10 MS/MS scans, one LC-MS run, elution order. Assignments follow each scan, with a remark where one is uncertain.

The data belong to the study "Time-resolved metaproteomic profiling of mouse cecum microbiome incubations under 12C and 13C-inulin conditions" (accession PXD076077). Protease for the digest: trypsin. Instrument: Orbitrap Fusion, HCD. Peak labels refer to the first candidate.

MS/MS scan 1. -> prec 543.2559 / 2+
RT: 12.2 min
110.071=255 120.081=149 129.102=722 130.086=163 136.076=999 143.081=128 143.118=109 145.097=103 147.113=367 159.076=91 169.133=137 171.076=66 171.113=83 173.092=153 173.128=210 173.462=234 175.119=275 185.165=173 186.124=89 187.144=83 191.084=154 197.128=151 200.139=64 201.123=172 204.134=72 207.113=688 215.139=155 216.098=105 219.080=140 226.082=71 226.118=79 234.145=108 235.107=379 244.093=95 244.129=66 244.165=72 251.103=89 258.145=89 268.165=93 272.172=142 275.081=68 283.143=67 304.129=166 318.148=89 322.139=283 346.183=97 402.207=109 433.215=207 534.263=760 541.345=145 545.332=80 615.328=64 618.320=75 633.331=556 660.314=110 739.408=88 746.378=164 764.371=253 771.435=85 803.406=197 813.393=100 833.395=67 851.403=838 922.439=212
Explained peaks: y1 at 175.119; y3 at 346.183; y4 at 433.215; y5 at 534.263; y6 at 633.331; y7 at 764.371; y8 at 851.403; y9 at 922.439; b2 at 235.107; b3 at 322.139; y8-H2O at 833.395; b3-H2O at 304.129; a2 at 207.113; internal-AS at 159.076; internal-VT-CO at 173.128; internal-SM-CO at 191.084; internal-VT at 201.123; internal-SM at 219.080; internal-SMV at 318.148; imm Y at 136.076
Sequence: YASMVTSGNR
How sure: 0.99
Mods: none
Formula: C44H72N14O16S
Monoisotopic mass: 1084.4971 Da
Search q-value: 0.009

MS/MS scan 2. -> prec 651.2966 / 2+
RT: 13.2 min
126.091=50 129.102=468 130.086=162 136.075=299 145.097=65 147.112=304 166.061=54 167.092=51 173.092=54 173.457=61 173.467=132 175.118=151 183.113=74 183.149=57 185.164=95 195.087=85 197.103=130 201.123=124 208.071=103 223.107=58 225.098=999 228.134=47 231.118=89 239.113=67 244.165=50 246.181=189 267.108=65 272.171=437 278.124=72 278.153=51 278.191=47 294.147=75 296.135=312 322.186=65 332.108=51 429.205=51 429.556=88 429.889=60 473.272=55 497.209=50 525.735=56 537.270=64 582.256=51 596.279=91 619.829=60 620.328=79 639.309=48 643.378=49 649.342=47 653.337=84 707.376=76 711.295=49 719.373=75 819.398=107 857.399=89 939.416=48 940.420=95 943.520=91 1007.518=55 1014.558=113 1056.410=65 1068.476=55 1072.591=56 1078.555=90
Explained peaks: y1 at 147.112; y2 at 246.181; y7 at 857.399; y7++ at 429.205; b3 at 332.108; b5 at 582.256; b6 at 711.295; b9 at 1056.410; y1-H2O at 129.102; y1-NH3 at 130.086
Sequence: DDTLHETEDVK
How sure: 0.90
Mods: none
Formula: C53H84N14O24
Monoisotopic mass: 1300.5783 Da
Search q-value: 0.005
Further peaks fit a co-eluting peptide: SHASNVGIATAM[+15.9949]K (2+), giving b2 at 225.098; y2 at 294.147; b3 at 296.135; b5 at 497.209; y5 at 537.270; b6 at 596.279; y7 at 707.376; y10 at 1007.518; y11 at 1078.555

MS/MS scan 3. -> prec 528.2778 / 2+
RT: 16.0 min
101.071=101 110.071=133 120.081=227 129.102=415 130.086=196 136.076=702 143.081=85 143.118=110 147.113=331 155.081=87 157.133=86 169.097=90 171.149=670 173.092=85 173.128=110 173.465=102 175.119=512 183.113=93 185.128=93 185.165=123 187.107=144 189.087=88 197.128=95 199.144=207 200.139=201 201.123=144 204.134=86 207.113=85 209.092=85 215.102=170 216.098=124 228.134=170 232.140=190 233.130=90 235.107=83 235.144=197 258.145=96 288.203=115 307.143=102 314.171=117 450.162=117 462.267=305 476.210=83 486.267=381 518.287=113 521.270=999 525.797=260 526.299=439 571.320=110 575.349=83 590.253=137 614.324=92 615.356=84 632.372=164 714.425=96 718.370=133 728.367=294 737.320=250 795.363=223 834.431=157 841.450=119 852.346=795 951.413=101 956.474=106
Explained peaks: y1 at 175.119; y4 at 486.267; y5 at 614.324; y6 at 728.367; y7 at 841.450; y8 at 956.474; b2 at 215.102; a2 at 187.107; imm Q at 101.071
Sequence: VDINQPVDR
How sure: 0.90
Mods: none
Formula: C44H74N14O16
Monoisotopic mass: 1054.5407 Da
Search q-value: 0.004

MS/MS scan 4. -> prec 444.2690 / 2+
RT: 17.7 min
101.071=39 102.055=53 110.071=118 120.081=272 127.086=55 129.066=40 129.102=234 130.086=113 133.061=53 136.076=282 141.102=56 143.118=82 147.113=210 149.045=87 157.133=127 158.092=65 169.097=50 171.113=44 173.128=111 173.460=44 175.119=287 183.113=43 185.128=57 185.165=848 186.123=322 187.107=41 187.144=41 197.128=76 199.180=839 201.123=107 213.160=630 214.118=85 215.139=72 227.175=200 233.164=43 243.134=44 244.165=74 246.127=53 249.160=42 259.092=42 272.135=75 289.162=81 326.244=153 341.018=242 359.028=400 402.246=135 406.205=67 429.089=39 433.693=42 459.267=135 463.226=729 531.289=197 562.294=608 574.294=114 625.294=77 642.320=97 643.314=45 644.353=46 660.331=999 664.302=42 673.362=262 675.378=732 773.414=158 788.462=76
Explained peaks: y1 at 175.119; y4 at 406.205; y5 at 463.226; y6 at 562.294; y7 at 675.378; y8 at 788.462; b2 at 213.160; b3 at 326.244; y1-NH3 at 158.092; a2 at 185.165; internal-VGG at 214.118
Sequence: VLLVGGSSR
How sure: 0.80
Lower-ranked matches: VILVGGSSR (confidence 0.15)

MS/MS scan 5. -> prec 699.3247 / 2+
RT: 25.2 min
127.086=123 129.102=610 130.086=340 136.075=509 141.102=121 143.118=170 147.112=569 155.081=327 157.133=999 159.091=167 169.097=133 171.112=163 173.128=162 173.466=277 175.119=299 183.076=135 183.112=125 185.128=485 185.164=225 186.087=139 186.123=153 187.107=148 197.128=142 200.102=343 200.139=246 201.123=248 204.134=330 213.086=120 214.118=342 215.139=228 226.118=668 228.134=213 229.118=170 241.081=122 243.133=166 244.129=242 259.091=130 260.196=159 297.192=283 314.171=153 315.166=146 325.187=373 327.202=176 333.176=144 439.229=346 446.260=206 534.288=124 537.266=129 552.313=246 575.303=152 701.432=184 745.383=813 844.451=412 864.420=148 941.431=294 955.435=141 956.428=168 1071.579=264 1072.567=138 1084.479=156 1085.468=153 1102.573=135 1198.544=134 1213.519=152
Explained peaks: y1 at 147.112; y9 at 1085.468; y10 at 1198.544; b2 at 200.102; y1-H2O at 129.102; y1-NH3 at 130.086; y2-H2O at 244.129; b2-NH3 at 183.076
Sequence: AQLEETTSEFDK
How sure: 0.75

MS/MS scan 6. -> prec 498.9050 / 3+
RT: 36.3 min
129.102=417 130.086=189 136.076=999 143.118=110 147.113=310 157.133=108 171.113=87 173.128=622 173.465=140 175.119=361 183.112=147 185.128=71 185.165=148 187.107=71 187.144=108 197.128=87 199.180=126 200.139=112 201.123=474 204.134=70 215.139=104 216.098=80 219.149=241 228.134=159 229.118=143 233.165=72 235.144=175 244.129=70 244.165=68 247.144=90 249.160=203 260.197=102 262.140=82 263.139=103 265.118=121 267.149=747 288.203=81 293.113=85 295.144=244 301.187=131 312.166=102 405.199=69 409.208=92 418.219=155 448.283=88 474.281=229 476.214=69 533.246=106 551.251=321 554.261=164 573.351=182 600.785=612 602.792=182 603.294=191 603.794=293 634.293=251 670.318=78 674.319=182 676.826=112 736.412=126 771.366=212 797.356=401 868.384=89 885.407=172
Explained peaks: y1 at 175.119; y4++ at 312.166; y6++ at 405.199; y8++ at 551.251; y9++ at 600.785; y10++ at 674.319; b2 at 295.144; a2 at 267.149; imm Y at 136.076
Sequence: FFVYEADEYRR
How sure: 0.90
Mods: none
Formula: C70H95N17O20
Monoisotopic mass: 1493.6939 Da
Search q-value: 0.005

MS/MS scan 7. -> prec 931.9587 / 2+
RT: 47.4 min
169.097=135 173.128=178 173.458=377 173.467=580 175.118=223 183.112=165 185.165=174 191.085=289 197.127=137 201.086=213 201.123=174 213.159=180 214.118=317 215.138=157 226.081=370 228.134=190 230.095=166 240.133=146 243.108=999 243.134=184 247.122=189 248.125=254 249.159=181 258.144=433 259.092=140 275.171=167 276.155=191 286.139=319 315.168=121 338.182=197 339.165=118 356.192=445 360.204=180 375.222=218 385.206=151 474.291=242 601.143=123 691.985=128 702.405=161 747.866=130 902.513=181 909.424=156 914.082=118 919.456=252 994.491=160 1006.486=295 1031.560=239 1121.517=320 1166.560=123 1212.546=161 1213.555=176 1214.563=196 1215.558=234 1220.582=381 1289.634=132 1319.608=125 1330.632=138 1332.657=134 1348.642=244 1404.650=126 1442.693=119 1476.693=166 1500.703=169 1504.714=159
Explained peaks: -
Sequence: no reliable match

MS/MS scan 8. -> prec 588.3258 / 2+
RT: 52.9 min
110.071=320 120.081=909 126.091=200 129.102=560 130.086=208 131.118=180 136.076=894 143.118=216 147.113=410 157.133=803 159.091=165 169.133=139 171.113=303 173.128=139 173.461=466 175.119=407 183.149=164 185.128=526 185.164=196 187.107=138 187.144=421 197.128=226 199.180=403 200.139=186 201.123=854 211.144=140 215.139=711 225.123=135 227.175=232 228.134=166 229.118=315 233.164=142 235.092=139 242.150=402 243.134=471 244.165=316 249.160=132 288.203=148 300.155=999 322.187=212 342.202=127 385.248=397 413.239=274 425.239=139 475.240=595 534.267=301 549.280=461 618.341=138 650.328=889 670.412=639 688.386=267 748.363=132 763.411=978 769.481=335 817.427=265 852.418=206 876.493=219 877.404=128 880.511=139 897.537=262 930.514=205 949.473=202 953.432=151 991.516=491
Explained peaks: y1 at 175.119; y2 at 288.203; y4 at 534.267; y6 at 763.411; y7 at 876.493; y8 at 991.516; b2 at 185.128; b3 at 300.155; b4 at 413.239; a2 at 157.133
Sequence: IADLKTMDLR
How sure: 0.80

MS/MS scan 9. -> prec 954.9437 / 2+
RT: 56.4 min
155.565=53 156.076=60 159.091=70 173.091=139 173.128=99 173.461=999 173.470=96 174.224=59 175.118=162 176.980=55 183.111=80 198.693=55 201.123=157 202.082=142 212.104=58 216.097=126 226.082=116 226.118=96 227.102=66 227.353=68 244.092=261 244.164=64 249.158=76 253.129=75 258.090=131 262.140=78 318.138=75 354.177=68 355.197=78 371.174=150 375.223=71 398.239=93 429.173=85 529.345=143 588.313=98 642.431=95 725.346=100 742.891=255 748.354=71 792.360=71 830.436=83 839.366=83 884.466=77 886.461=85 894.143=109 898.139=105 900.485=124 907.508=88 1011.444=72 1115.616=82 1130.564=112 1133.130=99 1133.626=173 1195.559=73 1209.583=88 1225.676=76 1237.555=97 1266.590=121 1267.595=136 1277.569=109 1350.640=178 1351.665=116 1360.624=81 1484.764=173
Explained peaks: -
Sequence: unassigned

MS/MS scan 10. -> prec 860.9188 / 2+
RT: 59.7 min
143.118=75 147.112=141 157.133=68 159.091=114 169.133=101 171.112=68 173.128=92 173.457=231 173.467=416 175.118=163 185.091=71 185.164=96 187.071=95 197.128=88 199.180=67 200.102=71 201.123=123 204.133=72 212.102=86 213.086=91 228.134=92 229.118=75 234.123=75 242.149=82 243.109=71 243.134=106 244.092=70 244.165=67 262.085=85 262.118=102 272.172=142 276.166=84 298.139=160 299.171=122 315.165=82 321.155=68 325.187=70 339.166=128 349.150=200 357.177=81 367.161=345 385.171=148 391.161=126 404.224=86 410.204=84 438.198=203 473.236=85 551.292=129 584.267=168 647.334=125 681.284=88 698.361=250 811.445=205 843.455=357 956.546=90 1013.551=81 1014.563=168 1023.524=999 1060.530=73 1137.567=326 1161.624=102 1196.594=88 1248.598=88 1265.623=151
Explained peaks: -
Sequence: no confident match